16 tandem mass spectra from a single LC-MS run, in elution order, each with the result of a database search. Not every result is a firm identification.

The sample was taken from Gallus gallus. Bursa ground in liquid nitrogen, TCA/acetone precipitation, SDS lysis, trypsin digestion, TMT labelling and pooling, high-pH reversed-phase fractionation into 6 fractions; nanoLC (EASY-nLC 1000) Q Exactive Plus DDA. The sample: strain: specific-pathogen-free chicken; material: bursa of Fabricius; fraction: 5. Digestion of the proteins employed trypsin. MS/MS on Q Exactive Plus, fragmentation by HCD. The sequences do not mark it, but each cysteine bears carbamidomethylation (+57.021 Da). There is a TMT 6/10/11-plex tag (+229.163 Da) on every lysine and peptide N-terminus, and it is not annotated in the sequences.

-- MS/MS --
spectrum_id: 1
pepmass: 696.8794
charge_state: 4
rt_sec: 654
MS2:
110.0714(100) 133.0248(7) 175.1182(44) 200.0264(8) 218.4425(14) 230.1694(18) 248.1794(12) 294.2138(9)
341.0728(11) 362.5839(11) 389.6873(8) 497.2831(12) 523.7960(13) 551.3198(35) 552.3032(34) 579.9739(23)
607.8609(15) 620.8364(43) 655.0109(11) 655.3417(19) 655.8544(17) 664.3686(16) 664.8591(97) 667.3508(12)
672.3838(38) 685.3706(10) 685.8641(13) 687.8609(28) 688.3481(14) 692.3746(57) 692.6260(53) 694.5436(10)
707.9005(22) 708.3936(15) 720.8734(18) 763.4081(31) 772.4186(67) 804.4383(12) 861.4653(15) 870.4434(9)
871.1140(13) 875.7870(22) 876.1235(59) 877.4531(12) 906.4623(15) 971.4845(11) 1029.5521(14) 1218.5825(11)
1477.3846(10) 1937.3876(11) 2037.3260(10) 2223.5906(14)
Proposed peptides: {"KQQEELEAEHGPGAPARPPQR via the M+1 peak": "99%"}
Modified residues: only the fixed ones
Peak labels:
110.0714  immonium H
175.1182  y1
230.1694  tag ion
294.2138  b1++
497.2831  y4
523.7960  y10++
551.3198  b5++
552.3032  y11++
579.9739  b11+++
607.8609  b6++
620.8364  y12++
655.0109  b14+++
655.3417  b14+++ 13C
672.3838  b7++
685.3706  y13++
692.3746  parent-NH3++++
692.6260  parent-NH3++++ 13C
707.9005  b8++
720.8734  y14++
763.4081  b9-H2O++
772.4186  b9++
804.4383  y7-NH3
906.4623  y17++
1029.5521  y10-NH3

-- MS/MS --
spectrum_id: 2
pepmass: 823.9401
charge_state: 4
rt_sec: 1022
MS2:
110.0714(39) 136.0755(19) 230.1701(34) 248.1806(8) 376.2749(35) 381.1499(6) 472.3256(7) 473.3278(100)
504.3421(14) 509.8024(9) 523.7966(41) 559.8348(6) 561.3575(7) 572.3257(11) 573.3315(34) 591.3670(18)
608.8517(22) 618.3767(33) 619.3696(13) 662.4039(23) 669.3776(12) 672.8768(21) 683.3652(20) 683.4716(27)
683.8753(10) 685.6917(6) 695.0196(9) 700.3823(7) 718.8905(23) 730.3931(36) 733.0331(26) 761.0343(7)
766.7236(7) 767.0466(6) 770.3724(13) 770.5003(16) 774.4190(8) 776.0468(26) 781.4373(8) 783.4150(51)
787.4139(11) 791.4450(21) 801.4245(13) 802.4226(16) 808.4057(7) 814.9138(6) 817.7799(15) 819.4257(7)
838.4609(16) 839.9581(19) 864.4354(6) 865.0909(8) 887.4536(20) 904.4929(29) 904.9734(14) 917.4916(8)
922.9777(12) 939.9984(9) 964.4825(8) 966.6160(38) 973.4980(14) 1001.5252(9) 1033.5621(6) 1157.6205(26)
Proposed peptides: {"KSENEVAQN(+0.98)GGAEATHNEPVSPIPK via the M+1 peak": "90%"}
Modified residues: deamidation on N9
Peak labels:
110.0714  immonium H
230.1701  tag ion
376.2749  y1
381.1499  int(HNE)
473.3278  y2
523.7966  b5++
573.3315  b6++
608.8517  b7++
672.8768  b8++
683.4716  y4
695.0196  b16+++
730.3931  b9++
733.0331  b17+++
770.5003  y5
776.0468  b18+++
787.4139  b11++
808.4057  b19+++
819.4257  parent-NH3++++
887.4536  b13++
922.9777  b14++
964.4825  b15-H2O++
966.6160  y7
973.4980  b15++

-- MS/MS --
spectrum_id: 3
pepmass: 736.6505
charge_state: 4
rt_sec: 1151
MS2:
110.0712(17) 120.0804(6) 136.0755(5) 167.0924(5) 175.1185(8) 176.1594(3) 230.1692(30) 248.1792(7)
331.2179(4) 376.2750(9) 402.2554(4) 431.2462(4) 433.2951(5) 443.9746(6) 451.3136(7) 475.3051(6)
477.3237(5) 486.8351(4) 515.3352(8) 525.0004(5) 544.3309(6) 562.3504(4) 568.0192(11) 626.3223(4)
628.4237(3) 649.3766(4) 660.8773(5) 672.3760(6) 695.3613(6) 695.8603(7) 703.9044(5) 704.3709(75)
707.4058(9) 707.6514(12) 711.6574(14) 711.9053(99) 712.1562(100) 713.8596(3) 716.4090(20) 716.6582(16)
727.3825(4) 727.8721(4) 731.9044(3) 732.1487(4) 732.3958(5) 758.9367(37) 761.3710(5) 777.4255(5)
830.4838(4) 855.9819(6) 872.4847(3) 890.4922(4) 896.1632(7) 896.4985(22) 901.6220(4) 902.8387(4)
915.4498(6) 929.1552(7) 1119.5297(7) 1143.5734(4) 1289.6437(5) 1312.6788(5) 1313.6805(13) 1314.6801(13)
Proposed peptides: {"NSICGPGFGIGHPVQQDKDTK via the M+1 peak": "99%"}
Modified residues: only the fixed ones
Peak labels:
110.0712  immonium H
120.0804  immonium F
230.1692  tag ion
376.2750  y1
431.2462  b2
475.3051  y4++
477.3237  y2
544.3309  b3
660.8773  y7++
704.3709  b4
713.8596  b12++
731.9044  parent-H2O++++
732.1487  parent-NH3++++
732.3958  parent-NH3++++ 13C
758.9367  y9++
761.3710  b5
855.9819  y11++
915.4498  b7
1119.5297  b9
1289.6437  b11

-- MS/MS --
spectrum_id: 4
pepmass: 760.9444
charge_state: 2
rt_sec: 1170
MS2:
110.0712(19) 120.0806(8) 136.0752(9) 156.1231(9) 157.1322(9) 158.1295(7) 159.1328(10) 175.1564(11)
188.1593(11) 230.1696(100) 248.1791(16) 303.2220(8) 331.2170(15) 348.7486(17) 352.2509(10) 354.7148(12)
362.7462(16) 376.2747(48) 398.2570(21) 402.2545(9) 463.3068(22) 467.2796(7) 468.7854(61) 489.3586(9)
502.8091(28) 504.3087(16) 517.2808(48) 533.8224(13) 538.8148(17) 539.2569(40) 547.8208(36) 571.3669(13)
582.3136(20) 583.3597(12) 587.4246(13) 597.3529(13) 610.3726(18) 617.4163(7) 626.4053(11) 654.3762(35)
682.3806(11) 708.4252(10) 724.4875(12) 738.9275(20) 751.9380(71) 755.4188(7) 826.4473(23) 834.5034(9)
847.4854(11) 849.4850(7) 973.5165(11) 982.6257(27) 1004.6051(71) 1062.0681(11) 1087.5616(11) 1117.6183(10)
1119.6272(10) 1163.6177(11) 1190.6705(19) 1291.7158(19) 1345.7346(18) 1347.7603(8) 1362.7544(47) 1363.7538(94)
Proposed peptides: {"TADGIVSHLK plus a sodium ion in place of a proton (+21.982 Da), site not determined": "90%"}
Peak labels:
110.0712  immonium H
230.1696  tag ion
303.2220  a1
331.2170  b1
376.2747  y1
402.2545  b2
463.3068  y6++
489.3586  y2
539.2569  b3
751.9380  parent-H2O++
982.6257  y7
1119.6272  y8
1190.6705  y9

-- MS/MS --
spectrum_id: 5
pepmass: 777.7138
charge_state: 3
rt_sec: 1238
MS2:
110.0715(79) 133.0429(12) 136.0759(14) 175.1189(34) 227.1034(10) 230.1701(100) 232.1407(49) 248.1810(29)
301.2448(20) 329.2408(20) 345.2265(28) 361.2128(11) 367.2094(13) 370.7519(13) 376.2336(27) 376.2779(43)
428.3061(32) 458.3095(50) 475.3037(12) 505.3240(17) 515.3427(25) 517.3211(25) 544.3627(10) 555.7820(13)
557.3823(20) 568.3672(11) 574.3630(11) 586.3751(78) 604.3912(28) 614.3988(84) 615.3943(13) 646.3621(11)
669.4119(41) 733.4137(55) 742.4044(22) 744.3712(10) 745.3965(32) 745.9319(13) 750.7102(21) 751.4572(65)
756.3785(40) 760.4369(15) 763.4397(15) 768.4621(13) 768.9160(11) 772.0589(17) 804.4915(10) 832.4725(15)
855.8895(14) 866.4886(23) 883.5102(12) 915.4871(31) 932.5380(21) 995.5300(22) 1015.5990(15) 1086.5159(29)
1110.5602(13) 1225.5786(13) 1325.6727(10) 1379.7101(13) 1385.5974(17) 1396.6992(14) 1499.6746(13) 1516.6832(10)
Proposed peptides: {"VVSAM(+15.99)VNCN(+0.98)DEDHGVLLGR": "99%"}
Modified residues: oxidation on M5 and deamidation on N9
Peak labels:
110.0715  immonium H
133.0429  immonium C(cam)
175.1189  y1
230.1701  tag ion
232.1407  y2
301.2448  a1
329.2408  b1
345.2265  y3
376.2336  y7++
428.3061  b2
458.3095  y4
515.3427  b3
555.7820  y10++
557.3823  y5
568.3672  b4-H2O
586.3751  b4
614.3988  y6
669.4119  b5-CH4SO
733.4137  b5
751.4572  y7
756.3785  parent-CH4SO+++
804.4915  a6
832.4725  b6
866.4886  y8
995.5300  y9
1110.5602  y10
1225.5786  y11
1385.5974  y12
1499.6746  y13
1516.6832  b12-CH4SO

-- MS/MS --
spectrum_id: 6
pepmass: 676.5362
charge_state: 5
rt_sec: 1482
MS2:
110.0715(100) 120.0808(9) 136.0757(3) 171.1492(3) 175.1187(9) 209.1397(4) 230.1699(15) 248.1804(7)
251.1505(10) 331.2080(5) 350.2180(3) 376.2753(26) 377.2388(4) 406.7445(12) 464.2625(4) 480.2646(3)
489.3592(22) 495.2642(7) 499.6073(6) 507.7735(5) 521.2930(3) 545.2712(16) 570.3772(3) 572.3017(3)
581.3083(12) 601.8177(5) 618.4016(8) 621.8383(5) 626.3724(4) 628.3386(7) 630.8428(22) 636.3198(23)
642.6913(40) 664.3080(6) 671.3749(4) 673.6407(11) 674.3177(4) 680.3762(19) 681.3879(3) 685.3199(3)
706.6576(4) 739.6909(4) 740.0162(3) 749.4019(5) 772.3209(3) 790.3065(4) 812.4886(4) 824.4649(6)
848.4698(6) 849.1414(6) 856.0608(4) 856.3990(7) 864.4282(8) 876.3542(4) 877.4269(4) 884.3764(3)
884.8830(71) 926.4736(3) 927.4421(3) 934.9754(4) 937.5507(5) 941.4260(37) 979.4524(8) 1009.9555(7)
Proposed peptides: {"FSGDLDDQTCREDLHVVFSDHGEIK via the M+1 peak": "99%"}
Modified residues: only the fixed ones
Peak labels:
110.0715  immonium H
120.0808  immonium F
230.1699  tag ion
251.1505  int(LH)
350.2180  int(LHV)
376.2753  y1
377.2388  b1
406.7445  y5++
489.3592  y2
499.6073  y11+++
507.7735  y7++
521.2930  b3
572.3017  y8-H2O++
581.3083  y8++
618.4016  y3
621.8383  y9-H2O++
630.8428  y9++
636.3198  b4
671.3749  y10-H2O++
673.6407  b15+++
680.3762  y10++
706.6576  b16+++
739.6909  b17+++
749.4019  b5
812.4886  y5
856.0608  b20+++
856.3990  b20+++ 13C
864.4282  b6
884.8830  b13++
941.4260  b14++
979.4524  b7
1009.9555  b15++

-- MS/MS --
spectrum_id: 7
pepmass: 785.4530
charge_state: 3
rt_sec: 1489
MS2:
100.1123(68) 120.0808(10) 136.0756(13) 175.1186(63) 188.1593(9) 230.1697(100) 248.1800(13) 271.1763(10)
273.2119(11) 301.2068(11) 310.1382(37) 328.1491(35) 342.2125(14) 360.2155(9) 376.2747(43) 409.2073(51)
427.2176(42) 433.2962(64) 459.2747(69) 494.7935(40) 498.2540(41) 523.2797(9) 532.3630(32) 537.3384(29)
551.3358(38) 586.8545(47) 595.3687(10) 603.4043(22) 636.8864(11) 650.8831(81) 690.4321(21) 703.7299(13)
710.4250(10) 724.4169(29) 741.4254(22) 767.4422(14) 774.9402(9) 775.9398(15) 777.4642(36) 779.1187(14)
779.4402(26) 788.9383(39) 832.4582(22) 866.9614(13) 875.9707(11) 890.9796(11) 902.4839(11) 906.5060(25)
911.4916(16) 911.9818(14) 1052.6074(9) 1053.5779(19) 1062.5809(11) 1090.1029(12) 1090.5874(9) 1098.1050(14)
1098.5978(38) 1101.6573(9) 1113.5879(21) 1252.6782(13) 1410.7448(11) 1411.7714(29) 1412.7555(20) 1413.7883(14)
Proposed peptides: {"ASGKDAIAQFESSAVGK via the M+1 peak": "99%"}
Modified residues: only the fixed ones
Peak labels:
120.0808  immonium F
230.1697  tag ion
273.2119  a1
301.2068  b1
376.2747  y1
433.2962  y2
459.2747  b5++
494.7935  b6++
532.3630  y3
551.3358  b7++
586.8545  b8++
603.4043  y4
650.8831  b9++
690.4321  y5
724.4169  b10++
777.4642  y6
779.4402  parent-NH3+++
788.9383  b11++
832.4582  b12++
866.9614  b13-H2O++
875.9707  b13++
902.4839  b14-H2O++
906.5060  y7
911.4916  b14++
1053.5779  y8
1101.6573  b7
1252.6782  y10

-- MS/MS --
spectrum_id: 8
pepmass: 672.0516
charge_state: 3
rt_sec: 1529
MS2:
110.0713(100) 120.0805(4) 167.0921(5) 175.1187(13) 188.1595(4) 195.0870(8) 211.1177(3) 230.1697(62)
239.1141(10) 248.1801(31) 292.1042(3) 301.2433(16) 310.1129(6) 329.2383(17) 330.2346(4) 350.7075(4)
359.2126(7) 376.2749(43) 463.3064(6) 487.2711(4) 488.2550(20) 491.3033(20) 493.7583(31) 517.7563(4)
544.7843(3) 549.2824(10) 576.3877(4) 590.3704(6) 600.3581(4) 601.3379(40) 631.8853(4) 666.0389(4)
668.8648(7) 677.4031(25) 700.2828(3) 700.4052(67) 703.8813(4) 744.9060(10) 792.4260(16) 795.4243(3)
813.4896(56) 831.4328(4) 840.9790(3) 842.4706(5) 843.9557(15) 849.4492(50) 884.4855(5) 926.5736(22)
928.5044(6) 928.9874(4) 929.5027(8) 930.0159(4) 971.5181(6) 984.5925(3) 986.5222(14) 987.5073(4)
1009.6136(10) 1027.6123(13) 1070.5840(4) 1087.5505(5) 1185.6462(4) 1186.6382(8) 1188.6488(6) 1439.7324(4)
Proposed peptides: {"EELVLLTHGDSVDK via the M+1 peak": "90%"}
Modified residues: only the fixed ones
Peak labels:
110.0713  immonium H
167.0921  int(HG-CO)
195.0870  int(HG)
211.1177  int(TH-CO)
230.1697  tag ion
239.1141  int(TH)
310.1129  int(HGD)
359.2126  b1
376.2749  y1
488.2550  b2
491.3033  y2
493.7583  y7++
590.3704  y3
601.3379  b3
666.0389  parent-NH3+++
668.8648  b10++
677.4031  y4
700.4052  b4
792.4260  y5
813.4896  b5
831.4328  y6-H2O
849.4492  y6
926.5736  b6
1009.6136  b7-H2O
1027.6123  b7
1087.5505  y8

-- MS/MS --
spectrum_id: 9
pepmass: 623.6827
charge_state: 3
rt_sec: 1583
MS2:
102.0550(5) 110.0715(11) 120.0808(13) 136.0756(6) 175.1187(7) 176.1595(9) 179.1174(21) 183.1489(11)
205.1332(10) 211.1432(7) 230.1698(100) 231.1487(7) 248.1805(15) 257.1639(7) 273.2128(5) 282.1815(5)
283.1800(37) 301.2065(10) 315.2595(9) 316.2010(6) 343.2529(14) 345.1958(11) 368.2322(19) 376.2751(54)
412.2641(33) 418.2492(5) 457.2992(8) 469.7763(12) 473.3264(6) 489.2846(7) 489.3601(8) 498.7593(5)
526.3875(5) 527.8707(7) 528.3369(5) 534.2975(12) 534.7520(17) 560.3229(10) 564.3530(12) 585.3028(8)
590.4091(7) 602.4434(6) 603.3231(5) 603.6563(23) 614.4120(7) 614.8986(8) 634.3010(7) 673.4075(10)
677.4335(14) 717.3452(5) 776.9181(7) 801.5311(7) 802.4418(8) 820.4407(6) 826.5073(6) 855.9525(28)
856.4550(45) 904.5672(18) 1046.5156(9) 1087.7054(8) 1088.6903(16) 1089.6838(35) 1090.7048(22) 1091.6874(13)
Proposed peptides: {"STAALEEDAQILK, carrying a sodium ion in place of a proton (+21.982 Da) at an undetermined site": "90%"}
Peak labels:
102.0550  immonium E
230.1698  tag ion
376.2751  y1
418.2492  b2
469.7763  y6++
489.2846  b3
489.3601  y2
534.2975  y7++
560.3229  b4
602.4434  y3
673.4075  b5
776.9181  y12++
801.5311  y5
802.4418  b6

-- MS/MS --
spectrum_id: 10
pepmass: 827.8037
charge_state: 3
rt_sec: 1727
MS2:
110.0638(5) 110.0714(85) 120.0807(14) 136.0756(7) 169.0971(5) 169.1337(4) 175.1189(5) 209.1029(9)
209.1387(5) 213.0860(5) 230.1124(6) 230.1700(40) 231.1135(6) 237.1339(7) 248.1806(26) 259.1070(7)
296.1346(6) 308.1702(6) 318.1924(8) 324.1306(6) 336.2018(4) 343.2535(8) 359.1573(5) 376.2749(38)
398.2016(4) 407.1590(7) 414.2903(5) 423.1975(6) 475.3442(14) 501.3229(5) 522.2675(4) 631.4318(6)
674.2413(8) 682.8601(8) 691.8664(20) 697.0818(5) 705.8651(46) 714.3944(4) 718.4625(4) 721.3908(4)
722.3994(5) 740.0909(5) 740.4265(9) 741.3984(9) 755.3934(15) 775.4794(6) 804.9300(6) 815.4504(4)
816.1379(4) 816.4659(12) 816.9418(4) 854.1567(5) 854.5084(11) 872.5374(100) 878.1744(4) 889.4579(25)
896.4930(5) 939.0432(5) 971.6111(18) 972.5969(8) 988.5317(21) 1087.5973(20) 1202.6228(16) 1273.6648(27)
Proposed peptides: {"IASWSDVVN(+0.98)AHVVPGSGVVK via the M+1 peak": "90%"}
Modified residues: deamidation on N9
Peak labels:
110.0714  immonium H
209.1029  int(AH)
209.1387  int(HV-CO)
230.1700  tag ion
237.1339  int(HV)
308.1702  int(AHV)
324.1306  int(N(+0.98)AH)
336.2018  int(HVV)
343.2535  b1
376.2749  y1
398.2016  int(PGSGV)
414.2903  b2
423.1975  int(VN(+0.98)AH)
475.3442  y2
501.3229  b3
631.4318  y4
705.8651  b11++
718.4625  y5
755.3934  b12++
775.4794  y6
804.9300  b13++
872.5374  y7
889.4579  b6
971.6111  y8
988.5317  b7
1087.5973  b8
1202.6228  b9
1273.6648  b10

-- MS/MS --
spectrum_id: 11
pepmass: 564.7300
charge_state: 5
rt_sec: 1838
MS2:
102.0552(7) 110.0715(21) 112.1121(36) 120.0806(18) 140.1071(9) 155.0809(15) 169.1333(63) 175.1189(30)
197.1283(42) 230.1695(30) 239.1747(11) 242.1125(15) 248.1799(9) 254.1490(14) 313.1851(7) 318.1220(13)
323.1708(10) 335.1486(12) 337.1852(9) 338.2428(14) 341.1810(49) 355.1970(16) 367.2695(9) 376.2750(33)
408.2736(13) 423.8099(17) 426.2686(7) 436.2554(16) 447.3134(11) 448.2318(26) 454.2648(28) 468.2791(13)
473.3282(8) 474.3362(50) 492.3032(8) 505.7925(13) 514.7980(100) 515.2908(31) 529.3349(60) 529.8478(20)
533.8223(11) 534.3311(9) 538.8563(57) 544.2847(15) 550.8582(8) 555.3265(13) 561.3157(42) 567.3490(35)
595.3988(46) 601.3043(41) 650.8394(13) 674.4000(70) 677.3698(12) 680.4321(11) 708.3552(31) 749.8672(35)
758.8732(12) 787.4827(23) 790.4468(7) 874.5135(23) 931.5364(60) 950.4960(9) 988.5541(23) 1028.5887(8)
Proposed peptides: {"VYIESEHNVDTLLETLKK via the M+1 peak": "99%"}
Modified residues: only the fixed ones
Peak labels:
102.0552  immonium E
110.0715  immonium H
230.1695  tag ion
367.2695  y2++
376.2750  y1
423.8099  y3++
474.3362  y4++
492.3032  b2
529.8478  y5-H2O++
538.8563  y5++
544.2847  b7++
595.3988  y6++
601.3043  b8++
650.8394  b9++
708.3552  b10++
749.8672  b11-H2O++
758.8732  b11++
950.4960  b6

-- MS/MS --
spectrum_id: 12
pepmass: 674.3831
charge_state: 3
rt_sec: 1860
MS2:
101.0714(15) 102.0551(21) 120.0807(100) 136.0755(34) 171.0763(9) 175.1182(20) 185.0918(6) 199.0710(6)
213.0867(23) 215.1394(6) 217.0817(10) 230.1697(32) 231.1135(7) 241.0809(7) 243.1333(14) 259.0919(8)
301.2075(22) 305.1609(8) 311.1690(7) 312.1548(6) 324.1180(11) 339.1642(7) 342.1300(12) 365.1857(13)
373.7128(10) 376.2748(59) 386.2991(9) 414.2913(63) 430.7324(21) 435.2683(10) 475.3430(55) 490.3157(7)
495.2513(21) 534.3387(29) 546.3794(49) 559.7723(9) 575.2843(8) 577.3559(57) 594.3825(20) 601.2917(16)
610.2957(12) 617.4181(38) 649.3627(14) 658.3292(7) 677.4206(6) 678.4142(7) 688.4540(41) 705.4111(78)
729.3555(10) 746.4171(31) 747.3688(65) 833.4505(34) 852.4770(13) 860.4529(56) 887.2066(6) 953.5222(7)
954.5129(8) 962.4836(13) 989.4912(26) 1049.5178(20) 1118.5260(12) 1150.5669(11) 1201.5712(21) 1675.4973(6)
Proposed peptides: {"ESETALEETLAAAVK via the M+1 peak": "90%"}
Modified residues: only the fixed ones
Peak labels:
102.0551  immonium E
230.1697  tag ion
376.2748  y1
475.3430  y2
546.3794  y3
575.2843  b3
617.4181  y4
688.4540  y5
729.3555  b5-H2O
747.3688  b5
860.4529  b6
989.4912  b7
1201.5712  b9-H2O

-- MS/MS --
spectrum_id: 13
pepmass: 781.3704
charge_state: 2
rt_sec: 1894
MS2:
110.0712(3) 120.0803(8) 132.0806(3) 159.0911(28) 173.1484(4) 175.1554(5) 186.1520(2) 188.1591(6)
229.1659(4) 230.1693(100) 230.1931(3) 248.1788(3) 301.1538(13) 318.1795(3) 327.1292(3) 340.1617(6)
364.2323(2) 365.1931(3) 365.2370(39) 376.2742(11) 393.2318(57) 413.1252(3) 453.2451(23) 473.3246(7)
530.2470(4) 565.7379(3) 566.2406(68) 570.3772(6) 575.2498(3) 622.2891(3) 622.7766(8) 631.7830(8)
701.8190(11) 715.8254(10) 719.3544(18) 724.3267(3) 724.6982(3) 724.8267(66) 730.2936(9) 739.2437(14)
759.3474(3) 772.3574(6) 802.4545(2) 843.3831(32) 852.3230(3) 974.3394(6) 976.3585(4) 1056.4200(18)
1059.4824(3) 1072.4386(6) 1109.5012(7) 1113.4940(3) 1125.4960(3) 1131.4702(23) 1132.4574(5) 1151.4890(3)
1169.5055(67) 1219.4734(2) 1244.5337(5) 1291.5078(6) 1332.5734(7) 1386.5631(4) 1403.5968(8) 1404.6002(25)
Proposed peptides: {"YPGGDSTSDIWI + a sodium ion in place of a proton (+21.982 Da) (site open)": "40%"}
Peak labels:
159.0911  immonium W
230.1693  tag ion
318.1795  y2
327.1292  int(PGGD)
365.2370  a1
393.2318  b1
413.1252  int(STSD(+21.98))
719.3544  b5
772.3574  parent-H2O++
843.3831  y7
1131.4702  b9
1151.4890  y11-H2O
1169.5055  y11

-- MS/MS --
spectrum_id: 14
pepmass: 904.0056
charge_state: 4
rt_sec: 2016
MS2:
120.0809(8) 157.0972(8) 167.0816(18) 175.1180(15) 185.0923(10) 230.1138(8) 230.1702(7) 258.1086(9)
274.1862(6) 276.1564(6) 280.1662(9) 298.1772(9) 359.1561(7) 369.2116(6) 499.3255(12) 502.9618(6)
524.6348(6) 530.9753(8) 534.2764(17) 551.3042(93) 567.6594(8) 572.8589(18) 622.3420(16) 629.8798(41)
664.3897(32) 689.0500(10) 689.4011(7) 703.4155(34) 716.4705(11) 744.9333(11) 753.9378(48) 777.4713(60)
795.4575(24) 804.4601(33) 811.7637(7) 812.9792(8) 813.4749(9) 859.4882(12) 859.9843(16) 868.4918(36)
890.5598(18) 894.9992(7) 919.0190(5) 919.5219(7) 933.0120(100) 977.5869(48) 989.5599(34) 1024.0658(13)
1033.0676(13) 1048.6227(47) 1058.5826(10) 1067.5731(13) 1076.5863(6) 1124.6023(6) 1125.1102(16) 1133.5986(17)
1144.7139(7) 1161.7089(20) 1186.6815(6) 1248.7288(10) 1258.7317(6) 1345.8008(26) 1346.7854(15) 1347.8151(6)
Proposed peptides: {"EKPALFNFTTQELSSNPSLASILIPAHAR via the M+2 peak": "98%"}
Modified residues: only the fixed ones
Peak labels:
120.0809  immonium F
157.0972  int(PS-CO)
167.0816  int(PS-H2O)
175.1180  y1
185.0923  int(PS)
230.1138  int(TQ)
230.1702  tag ion
258.1086  int(QE)
276.1564  y5++
280.1662  int(PSL-H2O)
298.1772  int(PSL)
359.1561  int(TQE)
369.2116  int(PSLA)
499.3255  b5++
534.2764  y5-NH3
551.3042  y5
572.8589  b6++
629.8798  b7++
664.3897  y6
703.4155  b8++
716.4705  b2
744.9333  b9-H2O++
753.9378  b9++
777.4713  y7
795.4575  b10-H2O++
804.4601  b10++
859.4882  b11-H2O++
859.9843  b11-NH3++
868.4918  b11++
890.5598  y8
933.0120  b12++
977.5869  y9
989.5599  b13++
1024.0658  b14-H2O++
1033.0676  b14++
1048.6227  y10
1067.5731  b15-H2O++
1076.5863  b15++
1124.6023  b16-H2O++
1125.1102  b16-H2O++ 13C
1133.5986  b16++
1144.7139  b6
1161.7089  y11
1248.7288  y12
1345.8008  y13

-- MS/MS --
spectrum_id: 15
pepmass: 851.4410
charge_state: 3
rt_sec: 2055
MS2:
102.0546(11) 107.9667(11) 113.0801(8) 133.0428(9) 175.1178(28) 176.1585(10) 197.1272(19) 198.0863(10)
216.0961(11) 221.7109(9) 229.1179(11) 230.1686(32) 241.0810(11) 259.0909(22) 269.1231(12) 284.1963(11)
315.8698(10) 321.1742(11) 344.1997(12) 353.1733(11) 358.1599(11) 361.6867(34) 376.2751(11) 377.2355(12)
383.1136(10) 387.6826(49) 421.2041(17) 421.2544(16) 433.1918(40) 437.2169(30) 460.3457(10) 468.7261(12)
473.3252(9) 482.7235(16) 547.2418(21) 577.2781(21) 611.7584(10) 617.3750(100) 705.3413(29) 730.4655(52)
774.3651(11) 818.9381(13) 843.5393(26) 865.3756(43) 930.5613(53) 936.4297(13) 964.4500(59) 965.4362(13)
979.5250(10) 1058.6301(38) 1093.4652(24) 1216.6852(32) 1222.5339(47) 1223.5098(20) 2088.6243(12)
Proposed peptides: {"EAM(+15.99)QCVEELSAQSLLPVFVR via the M+1 peak": "99%"}
Modified residues: oxidation on M3
Peak labels:
102.0546  immonium E
133.0428  immonium C(cam)
175.1178  y1
197.1272  int(PV)
198.0863  int(QS-H2O)
216.0961  int(QS)
229.1179  int(VE)
230.1686  tag ion
241.0810  int(EE-H2O)
259.0909  int(EE)
358.1599  int(VEE)
421.2544  y3
577.2781  b3
617.3750  y5
705.3413  b4
730.4655  y6
843.5393  y7
865.3756  b5
930.5613  y8
964.4500  b6
979.5250  y17-NH3++
1058.6301  y9
1093.4652  b7
1216.6852  y11
1222.5339  b8

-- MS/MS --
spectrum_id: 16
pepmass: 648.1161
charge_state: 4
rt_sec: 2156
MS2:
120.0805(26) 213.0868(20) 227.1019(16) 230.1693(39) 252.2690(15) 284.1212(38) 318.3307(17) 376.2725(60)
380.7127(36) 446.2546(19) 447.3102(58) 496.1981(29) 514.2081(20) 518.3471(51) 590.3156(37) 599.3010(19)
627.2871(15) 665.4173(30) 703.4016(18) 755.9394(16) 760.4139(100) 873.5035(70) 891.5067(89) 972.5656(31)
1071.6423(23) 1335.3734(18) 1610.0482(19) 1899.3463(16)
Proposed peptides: {"SCLIGIVVPDAETLPEFAAK via the M+1 peak": "99%"}
Modified residues: only the fixed ones
Peak labels:
120.0805  immonium F
213.0868  int(PD)
227.1019  int(PE)
230.1693  tag ion
284.1212  int(PDA)
376.2725  y1
446.2546  y6++
447.3102  y2
514.2081  int(PDAET)
518.3471  y3
590.3156  b3
665.4173  y4
703.4016  b4
760.4139  b5
873.5035  b6
891.5067  y6
972.5656  b7
1071.6423  b8